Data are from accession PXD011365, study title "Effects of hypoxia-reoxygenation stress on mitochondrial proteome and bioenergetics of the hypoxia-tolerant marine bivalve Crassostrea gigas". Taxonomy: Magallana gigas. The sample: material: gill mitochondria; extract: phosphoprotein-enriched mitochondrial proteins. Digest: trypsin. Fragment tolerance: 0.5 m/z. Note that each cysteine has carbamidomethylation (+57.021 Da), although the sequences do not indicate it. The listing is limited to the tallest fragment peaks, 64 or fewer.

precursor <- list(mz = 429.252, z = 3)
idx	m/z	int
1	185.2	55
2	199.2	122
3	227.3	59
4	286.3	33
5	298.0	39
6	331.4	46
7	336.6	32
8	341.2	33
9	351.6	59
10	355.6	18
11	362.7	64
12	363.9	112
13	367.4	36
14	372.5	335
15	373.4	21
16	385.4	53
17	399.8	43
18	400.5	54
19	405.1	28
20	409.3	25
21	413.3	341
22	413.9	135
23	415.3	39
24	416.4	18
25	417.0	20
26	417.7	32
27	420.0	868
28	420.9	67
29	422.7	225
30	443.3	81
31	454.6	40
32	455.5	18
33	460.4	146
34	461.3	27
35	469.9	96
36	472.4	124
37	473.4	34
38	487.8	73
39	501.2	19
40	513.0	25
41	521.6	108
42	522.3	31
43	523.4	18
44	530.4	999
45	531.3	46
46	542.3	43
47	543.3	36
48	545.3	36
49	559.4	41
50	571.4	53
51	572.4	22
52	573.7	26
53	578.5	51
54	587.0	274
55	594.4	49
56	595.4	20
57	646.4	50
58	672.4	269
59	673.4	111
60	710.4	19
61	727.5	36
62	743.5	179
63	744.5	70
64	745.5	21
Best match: LIKEENVEALK
Certainty: 99%
Formula: C57H100N14O19
Calculated mass: 1284.7289 Da
Matched intensity: 33%
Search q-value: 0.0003
Residues the ladder does not order: K3-N6, A9-K11
Peak annotations:
199.2  a2
227.3  b2
331.4  y3
413.9  b7²⁺
443.3  y4-NH3
460.4  y4
461.3  y4 isotope
521.6  y9-H2O²⁺
530.4  y9²⁺
559.4  y5
587.0  y10²⁺
727.5  b6